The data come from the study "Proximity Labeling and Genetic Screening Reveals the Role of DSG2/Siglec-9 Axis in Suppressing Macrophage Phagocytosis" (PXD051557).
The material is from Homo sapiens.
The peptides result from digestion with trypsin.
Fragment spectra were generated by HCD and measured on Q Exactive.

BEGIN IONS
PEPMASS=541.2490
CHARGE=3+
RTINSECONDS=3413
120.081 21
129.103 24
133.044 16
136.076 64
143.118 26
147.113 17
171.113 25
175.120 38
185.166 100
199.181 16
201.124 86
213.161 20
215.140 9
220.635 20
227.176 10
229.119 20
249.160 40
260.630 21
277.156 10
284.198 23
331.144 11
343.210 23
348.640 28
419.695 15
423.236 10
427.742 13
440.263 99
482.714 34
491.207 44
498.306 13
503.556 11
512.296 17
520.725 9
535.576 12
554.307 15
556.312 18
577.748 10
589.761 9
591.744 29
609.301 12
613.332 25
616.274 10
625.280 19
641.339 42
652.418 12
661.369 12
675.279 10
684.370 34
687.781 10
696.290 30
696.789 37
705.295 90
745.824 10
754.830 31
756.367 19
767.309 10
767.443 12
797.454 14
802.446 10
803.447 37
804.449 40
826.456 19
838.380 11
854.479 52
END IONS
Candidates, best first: {"LVC[+57.0215]AVDAVDSNPPAR and a calcium ion in place of two protons (+37.947 Da), position not fixed by the fragments": "90%"}
Neutral mass: 1620.725 Da
Labelled peaks: 133.044 = Imm-C(cam), 175.120 = y(1), 185.166 = a(2), 213.161 = b(2), 220.635 = y(4)^2, 331.144 = internal-VC[+57.0215]A, 343.210 = y(3), 423.236 = y(4)-17, 440.263 = y(4), 503.556 = y(14)^3, 535.576 = precursor-17^3, 554.307 = y(5), 589.761 = y(11)^2, 616.274 = y(12)-18^2, 625.280 = y(12)^2, 641.339 = y(6), 696.290 = y(13)-18^2, 696.789 = y(13)-17^2, 705.295 = y(13)^2, 745.824 = y(14)-18^2, 754.830 = y(14)^2, 756.367 = y(7), 767.309 = b(7)